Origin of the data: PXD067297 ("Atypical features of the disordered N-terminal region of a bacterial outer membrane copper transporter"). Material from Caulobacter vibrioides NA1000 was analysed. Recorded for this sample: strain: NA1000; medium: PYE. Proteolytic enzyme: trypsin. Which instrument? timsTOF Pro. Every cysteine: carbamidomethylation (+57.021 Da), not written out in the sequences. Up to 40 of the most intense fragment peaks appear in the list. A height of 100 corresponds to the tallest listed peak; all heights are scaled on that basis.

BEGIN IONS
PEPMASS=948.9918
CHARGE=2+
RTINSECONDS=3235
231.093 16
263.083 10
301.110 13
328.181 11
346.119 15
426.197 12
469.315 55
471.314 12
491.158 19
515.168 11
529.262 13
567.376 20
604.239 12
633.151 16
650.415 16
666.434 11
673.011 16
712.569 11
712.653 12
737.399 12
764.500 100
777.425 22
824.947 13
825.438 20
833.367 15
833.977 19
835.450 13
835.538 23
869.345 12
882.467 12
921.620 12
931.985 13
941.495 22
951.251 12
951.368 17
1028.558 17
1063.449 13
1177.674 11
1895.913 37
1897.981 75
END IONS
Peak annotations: [(346.119, "y3"), (469.315, "b4"), (764.500, "b7"), (835.538, "b8"), (882.467, "b16(2+)")]
Potential peptides:
  KLNIPVVAILDTNCDPD	likely
Neutral mass: 1895.969 Da